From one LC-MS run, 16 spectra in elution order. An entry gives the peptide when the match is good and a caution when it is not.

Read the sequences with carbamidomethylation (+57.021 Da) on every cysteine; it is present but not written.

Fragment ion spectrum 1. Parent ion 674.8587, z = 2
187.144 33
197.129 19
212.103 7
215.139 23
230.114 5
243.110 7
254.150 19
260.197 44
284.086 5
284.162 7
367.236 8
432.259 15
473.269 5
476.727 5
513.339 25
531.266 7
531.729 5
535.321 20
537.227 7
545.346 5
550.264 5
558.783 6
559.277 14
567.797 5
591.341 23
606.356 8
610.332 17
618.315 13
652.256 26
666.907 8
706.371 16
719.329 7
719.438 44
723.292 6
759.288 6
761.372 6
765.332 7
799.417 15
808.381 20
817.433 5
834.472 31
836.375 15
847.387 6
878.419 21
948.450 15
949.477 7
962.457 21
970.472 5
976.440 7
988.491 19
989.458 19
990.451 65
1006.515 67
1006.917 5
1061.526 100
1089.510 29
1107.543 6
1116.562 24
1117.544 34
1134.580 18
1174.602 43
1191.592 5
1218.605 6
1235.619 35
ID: ITQGDDLAPGVLK and a sodium ion in place of a proton (+21.982 Da), position not fixed by the fragments, 90%
Assignments: y2+ 260.197, y5+ 513.339, y10+ 1006.515, y11+ 1134.580, y11++ 567.797, y12+ 1235.619, y12++ 618.315, b2+ 215.139, b5+ 537.227, b6+ 652.256, b7+ 765.332, b8+ 836.375, b10+ 990.451, b11+ 1089.510, y11-H2O+ 1116.562, y11-NH3+ 1117.544, y11-H2O++ 558.783, y11-NH3++ 559.277, y12-NH3+ 1218.605, b2-H2O+ 197.129, a2+ 187.144, a8+ 808.381, a10+ 962.457, a11+ 1061.526, int TQ-H2O 212.103, int TQ 230.114, int PGV 254.150, int PGVL 367.236

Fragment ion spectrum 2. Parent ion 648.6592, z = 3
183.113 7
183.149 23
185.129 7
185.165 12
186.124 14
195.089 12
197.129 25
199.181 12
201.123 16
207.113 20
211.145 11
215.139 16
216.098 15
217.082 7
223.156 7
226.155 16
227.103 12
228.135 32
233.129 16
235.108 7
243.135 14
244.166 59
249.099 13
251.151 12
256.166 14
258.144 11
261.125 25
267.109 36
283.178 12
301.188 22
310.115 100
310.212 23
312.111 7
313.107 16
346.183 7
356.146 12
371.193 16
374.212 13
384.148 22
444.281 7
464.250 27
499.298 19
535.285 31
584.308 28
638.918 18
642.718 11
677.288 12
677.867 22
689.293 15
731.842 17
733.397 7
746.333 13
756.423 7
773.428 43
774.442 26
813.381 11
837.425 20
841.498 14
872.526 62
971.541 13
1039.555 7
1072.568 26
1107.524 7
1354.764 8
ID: unassigned

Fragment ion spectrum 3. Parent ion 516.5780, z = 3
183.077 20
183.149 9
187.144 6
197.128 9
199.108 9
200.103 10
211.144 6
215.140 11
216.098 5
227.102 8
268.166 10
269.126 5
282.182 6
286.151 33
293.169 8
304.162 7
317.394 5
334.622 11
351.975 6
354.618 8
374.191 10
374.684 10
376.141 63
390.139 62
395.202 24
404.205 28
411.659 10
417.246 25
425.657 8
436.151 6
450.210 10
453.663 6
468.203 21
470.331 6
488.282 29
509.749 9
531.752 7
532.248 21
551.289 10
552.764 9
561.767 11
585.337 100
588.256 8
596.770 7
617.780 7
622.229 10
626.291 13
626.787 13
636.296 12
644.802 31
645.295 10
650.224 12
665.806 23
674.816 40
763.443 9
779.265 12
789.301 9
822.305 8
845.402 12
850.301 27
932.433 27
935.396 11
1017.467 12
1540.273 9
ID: AQPEWEALPAIER + a calcium ion in place of two protons (+37.947 Da) (site open), 90%
Assignments: y2+ 304.162, y3+ 417.246, y4+ 488.282, y5+ 585.337, y5++ 293.169, y9++ 561.767, y10++ 626.291, y11++ 674.816, y11+++ 450.210, b2+ 200.103, b6+ 779.265, b7+ 850.301, y2-H2O+ 286.151, y9-H2O++ 552.764, y10-NH3++ 617.780, y11-H2O++ 665.806, b2-NH3+ 183.077, a7+ 822.305, int ALP 282.182, y10++ isotope 626.787

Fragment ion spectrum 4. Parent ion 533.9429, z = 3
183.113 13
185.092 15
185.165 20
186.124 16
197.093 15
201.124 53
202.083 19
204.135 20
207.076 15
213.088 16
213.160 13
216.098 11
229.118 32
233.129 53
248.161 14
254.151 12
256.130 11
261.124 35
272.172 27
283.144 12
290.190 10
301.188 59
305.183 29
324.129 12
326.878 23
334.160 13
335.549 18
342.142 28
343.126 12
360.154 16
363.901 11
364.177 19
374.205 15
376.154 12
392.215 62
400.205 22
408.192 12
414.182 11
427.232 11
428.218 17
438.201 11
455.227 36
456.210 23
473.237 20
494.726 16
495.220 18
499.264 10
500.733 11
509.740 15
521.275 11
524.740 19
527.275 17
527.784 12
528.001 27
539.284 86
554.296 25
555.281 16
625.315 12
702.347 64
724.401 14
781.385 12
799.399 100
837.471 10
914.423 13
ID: SNTGLVLDPYFSGTK isolated at M+1, 50%; or SNTGLVIDPYFSGTK isolated at M+1, 50%
Mass alone cannot separate the I and L versions.
Assignments under the best match: y2+ 248.161, y3+ 305.183, y4+ 392.215, y5+ 539.284, y6+ 702.347, y7+ 799.399, y7++ 400.205, y8+ 914.423, b2+ 202.083, b4+ 360.154, b5+ 473.237, y4-H2O+ 374.205, y5-H2O+ 521.275, y7-H2O+ 781.385, b4-H2O+ 342.142, b4-NH3+ 343.126, b5-H2O+ 455.227, b5-NH3+ 456.210, b6-H2O+ 554.296, b6-NH3+ 555.281, int DP-CO 185.092, int LV-CO 185.165, int LD-CO 201.124, int DP 213.088, int LV 213.160, int NT 216.098, int LD 229.118, int PY-CO 233.129, int PY 261.124, int DPY 376.154, int PYF 408.192

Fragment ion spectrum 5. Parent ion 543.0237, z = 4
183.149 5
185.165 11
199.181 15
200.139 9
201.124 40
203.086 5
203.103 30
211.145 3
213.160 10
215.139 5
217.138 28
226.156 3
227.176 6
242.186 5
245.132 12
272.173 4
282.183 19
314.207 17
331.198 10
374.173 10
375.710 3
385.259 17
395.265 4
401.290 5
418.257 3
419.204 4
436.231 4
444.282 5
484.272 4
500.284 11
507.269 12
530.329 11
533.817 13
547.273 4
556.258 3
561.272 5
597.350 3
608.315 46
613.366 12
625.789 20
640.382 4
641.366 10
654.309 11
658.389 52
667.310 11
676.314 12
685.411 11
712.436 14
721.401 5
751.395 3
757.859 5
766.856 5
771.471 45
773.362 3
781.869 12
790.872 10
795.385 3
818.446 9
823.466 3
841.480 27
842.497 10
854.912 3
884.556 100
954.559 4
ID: GLMAKPDGSIIETPITANFR with a calcium ion in place of two protons (+37.947 Da); the site is not settled, 40%
Assignments: y3+ 436.231, y4+ 507.269, y5+ 608.315, y6+ 721.401, y7+ 818.446, b11++ 561.272, b12++ 625.789, b13++ 676.314, y3-NH3+ 419.204, b13-H2O++ 667.310

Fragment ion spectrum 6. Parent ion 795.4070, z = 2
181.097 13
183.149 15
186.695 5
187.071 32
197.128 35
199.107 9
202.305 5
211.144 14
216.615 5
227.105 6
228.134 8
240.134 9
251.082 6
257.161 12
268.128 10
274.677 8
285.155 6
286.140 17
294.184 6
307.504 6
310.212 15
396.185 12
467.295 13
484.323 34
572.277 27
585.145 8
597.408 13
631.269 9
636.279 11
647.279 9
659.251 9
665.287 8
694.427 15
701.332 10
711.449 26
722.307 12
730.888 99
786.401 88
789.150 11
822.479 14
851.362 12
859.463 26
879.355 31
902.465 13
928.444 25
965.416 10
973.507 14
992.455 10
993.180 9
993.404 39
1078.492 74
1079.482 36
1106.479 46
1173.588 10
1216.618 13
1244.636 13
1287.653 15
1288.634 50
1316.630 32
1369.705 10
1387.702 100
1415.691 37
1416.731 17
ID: EGVAGWAGENLPLVR + a sodium ion in place of a proton (+21.982 Da) (site open), 90%
Assignments: y4+ 484.323, y5+ 597.408, y6+ 711.449, y14++ 730.888, b2+ 187.071, b3+ 286.140, b9+ 879.355, b10+ 993.404, b11+ 1106.479, b13+ 1316.630, b14+ 1415.691, y2-NH3+ 257.161, y4-NH3+ 467.295, y6-NH3+ 694.427, y8-NH3+ 902.465, y9-NH3+ 973.507, y11-NH3+ 1216.618, y12-NH3+ 1287.653, b3-H2O+ 268.128, b5-H2O+ 396.185, a9+ 851.362, a11+ 1078.492, a13+ 1288.634, a14+ 1387.702, precursor-H2O++ 786.401, int LP-CO 183.149, int LP 211.144, int NL 228.134, int GVAG 285.155, int PLV 310.212

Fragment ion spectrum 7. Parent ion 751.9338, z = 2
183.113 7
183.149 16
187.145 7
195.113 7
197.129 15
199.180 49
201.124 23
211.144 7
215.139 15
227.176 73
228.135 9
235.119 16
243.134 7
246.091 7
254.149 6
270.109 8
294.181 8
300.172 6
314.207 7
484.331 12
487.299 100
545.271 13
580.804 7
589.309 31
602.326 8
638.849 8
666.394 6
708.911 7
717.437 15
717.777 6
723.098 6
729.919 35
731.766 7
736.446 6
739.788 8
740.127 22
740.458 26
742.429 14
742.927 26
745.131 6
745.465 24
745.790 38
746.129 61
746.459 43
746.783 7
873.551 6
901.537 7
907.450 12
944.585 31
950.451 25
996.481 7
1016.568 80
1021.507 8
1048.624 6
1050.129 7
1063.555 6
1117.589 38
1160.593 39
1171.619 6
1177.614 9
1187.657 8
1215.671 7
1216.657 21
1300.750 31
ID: unassigned

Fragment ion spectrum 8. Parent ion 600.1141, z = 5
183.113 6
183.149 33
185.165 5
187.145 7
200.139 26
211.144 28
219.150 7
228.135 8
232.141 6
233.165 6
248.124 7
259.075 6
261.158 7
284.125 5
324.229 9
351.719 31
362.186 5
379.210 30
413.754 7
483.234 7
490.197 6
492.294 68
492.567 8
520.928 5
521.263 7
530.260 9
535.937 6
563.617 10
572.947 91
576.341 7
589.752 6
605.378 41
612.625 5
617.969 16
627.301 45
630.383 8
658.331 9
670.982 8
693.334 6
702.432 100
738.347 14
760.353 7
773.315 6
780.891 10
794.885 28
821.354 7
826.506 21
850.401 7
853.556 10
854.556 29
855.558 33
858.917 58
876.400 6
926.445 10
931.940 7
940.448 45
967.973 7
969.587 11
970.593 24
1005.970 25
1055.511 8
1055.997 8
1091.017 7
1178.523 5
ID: KGPLNNPADRDHCIQYMVAIPLLFGR isolated at M+1, 99%
Assignments: y2+ 232.141, y3+ 379.210, y4+ 492.294, y5+ 605.378, y6+ 702.432, y6++ 351.719, b12++ 658.331, b13++ 738.347, b13+++ 492.567, b14++ 794.885, b14+++ 530.260, b15++ 858.917, b15+++ 572.947, b16++ 940.448, b16+++ 627.301, b17++ 1005.970, b17+++ 670.982, b18++ 1055.511, b19++ 1091.017, y3-NH3+ 362.186, b15-NH3++ 850.401, b16-NH3++ 931.940, int PL-CO 183.149, int LN-CO 200.139, int PL 211.144, int LN 228.135, int LF-CO 233.165, int LF 261.158, int PAD 284.125, int IPL 324.229

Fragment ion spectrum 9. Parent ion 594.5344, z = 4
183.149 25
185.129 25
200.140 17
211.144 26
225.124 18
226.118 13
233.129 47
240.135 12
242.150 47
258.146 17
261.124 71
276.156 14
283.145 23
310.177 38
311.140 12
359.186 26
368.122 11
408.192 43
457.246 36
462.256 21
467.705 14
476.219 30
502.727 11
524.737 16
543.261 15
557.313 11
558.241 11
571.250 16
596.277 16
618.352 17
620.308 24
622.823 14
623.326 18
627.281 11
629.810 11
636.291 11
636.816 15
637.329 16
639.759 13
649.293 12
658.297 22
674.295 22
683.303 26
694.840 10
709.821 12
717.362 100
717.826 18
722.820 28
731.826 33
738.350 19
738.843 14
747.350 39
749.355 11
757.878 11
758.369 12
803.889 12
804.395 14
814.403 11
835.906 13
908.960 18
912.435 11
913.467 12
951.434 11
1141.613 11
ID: AIDDHTLEVTLSEPVPYFYK, carrying a calcium ion in place of two protons (+37.947 Da) at an undetermined site, 40%
Assignments: y2+ 310.177, y3+ 457.246, y4+ 620.308, y5+ 717.362, y5++ 359.186, b2+ 185.129, b13++ 731.826, b10-H2O++ 558.241, b12-H2O++ 658.297, b13-H2O++ 722.820, int DDH 368.122, int PYF 408.192

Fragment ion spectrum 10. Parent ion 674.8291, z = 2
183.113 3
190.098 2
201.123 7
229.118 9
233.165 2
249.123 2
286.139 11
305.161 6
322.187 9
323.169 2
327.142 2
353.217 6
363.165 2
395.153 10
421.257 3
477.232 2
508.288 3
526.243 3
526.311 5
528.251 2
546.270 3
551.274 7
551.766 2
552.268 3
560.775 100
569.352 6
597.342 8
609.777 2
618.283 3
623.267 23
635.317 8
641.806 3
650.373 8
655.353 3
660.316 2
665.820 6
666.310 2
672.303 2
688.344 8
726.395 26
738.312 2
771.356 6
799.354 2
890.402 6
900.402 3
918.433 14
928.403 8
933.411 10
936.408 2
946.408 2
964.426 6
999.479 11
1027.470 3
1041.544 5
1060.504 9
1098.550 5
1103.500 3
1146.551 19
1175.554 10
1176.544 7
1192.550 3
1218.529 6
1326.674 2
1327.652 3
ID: LDGLSDAFSVFR and a sodium ion in place of a proton (+21.982 Da), position not fixed by the fragments, 90%
Assignments: y2+ 322.187, y3+ 421.257, y4+ 508.288, y5+ 655.353, y6+ 726.395, y9+ 1041.544, y10+ 1098.550, y11++ 618.283, b6+ 623.267, b9+ 928.403, b10+ 1027.470, y2-NH3+ 305.161, y11-NH3+ 1218.529, y11-NH3++ 609.777, a9+ 900.402, a10+ 999.479, precursor-H2O++ 665.820, precursor-NH3++ 666.310, int D(+21.98)GLS 395.153

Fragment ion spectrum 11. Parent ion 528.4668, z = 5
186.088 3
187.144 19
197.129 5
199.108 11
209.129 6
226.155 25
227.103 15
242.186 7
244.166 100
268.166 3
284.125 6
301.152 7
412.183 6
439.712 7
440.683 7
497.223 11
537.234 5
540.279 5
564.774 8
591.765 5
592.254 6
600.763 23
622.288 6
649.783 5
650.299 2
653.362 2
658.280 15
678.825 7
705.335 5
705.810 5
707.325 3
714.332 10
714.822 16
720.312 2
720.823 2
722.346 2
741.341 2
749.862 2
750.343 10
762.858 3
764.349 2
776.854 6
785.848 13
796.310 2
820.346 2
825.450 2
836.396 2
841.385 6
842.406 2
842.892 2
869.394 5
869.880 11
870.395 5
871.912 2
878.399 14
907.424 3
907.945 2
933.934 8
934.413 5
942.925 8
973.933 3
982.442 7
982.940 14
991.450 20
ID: ATLKPEGQAALDQLYSQLSNLDPK and a calcium ion in place of two protons (+37.947 Da), position not fixed by the fragments, 40%
Assignments: y2+ 244.166, y12++ 722.346, y14++ 836.396, y15++ 871.912, y16++ 907.424, b8+ 825.450, y2-H2O+ 226.155, y8-H2O+ 934.413, y18-NH3++ 991.450, b3-H2O+ 268.166, int PEG 284.125, int PEGQ 412.183

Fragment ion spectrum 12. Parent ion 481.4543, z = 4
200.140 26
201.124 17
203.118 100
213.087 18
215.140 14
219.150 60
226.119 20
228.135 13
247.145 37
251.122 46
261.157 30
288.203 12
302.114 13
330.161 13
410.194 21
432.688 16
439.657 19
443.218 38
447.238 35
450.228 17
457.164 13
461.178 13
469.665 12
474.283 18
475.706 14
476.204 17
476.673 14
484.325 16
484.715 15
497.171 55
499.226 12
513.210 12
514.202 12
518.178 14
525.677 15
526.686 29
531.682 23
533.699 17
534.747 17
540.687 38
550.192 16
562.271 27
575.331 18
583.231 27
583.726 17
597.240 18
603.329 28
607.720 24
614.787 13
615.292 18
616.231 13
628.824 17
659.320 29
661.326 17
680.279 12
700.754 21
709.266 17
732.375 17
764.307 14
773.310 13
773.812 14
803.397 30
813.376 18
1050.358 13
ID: VFMADFEDSLAPDWNK plus a calcium ion in place of two protons (+37.947 Da), site not determined, 40%
Assignments: y2+ 261.157, y3+ 447.238, y4+ 562.271, y5+ 659.320, y5++ 330.161, y11++ 680.279, y13++ 773.310, b2+ 247.145, y13-H2O++ 764.307, a2+ 219.150, y13++ isotope 773.812

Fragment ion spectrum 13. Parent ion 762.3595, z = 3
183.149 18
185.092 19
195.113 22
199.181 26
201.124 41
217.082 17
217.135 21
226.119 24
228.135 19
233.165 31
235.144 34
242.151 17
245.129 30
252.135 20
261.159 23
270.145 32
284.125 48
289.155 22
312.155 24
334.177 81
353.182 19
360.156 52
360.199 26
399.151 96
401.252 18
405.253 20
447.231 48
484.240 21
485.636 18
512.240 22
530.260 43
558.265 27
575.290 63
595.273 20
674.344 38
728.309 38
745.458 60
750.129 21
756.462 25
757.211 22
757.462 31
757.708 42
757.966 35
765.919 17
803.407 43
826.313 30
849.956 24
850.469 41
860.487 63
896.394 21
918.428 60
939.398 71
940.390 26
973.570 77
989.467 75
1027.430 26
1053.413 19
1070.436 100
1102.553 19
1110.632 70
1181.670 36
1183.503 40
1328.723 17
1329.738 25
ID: (+43.01)-ALCDEHGIMLIADEVQSGAGR, 80%
Assignments: y4+ 360.199, y5+ 447.231, y6+ 575.290, y8+ 803.407, y9+ 918.428, y10+ 989.467, y11+ 1102.553, b2+ 228.135, b7+ 826.313, b8+ 939.398, b9+ 1070.436, y6-NH3+ 558.265

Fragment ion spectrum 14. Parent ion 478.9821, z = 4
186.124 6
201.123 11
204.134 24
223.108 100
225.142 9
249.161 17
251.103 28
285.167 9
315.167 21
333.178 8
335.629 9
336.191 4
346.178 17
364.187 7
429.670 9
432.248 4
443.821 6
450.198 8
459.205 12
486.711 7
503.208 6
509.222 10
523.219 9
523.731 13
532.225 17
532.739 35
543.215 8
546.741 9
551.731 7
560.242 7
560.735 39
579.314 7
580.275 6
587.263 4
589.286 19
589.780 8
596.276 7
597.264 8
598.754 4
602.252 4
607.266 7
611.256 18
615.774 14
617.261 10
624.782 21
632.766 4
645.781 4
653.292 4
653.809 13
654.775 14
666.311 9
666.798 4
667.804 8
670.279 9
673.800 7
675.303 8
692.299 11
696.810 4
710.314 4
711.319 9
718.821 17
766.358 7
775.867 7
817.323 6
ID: ISYISTGGGAFLEFVEGK with a calcium ion in place of two protons (+37.947 Da); the site is not settled, 90%
Assignments: y2+ 204.134, y3+ 333.178, y4+ 432.248, y5+ 579.314, y11++ 596.276, y12++ 624.782, y13++ 675.303, y14++ 718.821, b2+ 201.123, b3+ 364.187, y2-H2O+ 186.124, y3-H2O+ 315.167, y11-H2O++ 587.263, y12-H2O++ 615.774, y13-NH3++ 666.798, y14-NH3++ 710.314, y15-H2O++ 766.358, b3-H2O+ 346.178, a3+ 336.191

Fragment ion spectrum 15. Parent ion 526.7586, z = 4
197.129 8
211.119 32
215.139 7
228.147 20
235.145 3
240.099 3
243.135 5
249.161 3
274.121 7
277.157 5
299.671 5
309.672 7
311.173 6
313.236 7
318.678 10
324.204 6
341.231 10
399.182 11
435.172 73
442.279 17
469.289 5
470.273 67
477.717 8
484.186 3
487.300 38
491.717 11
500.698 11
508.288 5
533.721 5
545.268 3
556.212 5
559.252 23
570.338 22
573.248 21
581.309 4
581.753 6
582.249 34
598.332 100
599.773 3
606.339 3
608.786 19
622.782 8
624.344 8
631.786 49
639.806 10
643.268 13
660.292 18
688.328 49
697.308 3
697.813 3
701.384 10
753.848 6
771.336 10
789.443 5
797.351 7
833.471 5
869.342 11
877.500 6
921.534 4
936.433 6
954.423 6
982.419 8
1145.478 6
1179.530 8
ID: ARLEQMPVNEYLDLYVI with a calcium ion in place of two protons (+37.947 Da) (unlocalised), 40%
Assignments: y5+ 660.292, y7+ 936.433, y9+ 1179.530, b2+ 228.147, b3+ 341.231, b4+ 470.273, b5+ 598.332, b5++ 299.671, b2-NH3+ 211.119, b3-NH3+ 324.204, b5-NH3+ 581.309, a3+ 313.236, a4+ 442.279, a5+ 570.338, int PVN 311.173

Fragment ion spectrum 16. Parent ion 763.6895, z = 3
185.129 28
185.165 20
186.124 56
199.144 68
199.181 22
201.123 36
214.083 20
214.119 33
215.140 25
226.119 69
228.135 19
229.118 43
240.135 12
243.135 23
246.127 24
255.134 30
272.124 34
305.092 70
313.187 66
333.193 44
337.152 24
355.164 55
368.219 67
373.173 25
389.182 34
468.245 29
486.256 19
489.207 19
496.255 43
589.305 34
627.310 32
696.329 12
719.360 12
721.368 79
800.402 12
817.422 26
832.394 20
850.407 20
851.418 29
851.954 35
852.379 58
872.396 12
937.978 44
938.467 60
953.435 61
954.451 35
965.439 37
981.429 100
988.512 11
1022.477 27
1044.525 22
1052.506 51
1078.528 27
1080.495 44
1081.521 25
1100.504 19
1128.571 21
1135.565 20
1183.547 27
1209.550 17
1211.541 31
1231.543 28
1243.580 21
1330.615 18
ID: SGCLAVIEEVMLDEPQYWK + a sodium ion in place of a proton (+21.982 Da) (site open), 90%
Assignments: y2+ 333.193, y3+ 496.255, y5+ 721.368, y6+ 850.407, y7+ 965.439, y8+ 1078.528, y9+ 1209.550, b3+ 305.092, b5+ 489.207, b8+ 852.379, b9+ 981.429, b10+ 1080.495, b11+ 1211.541, y6-H2O+ 832.394, a9+ 953.435, a10+ 1052.506, a11+ 1183.547, int EPQ-H2O 337.152, int EPQ 355.164, int PQY 389.182

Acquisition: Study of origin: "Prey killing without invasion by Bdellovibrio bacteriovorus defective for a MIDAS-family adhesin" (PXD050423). Recorded for this sample: organism: Escherichia coli prey with Bdellovibrio bacteriovorus predator; strain: B. bacteriovorus HD100 Δbd0875 on E. coli S17-1; material: empty bdelloplasts enriched by Percoll gradient; genotype: predator deletion of bd0875 (MIDAS adhesin). Protease: trypsin. Note that the data were acquired on Q Exactive with HCD fragmentation.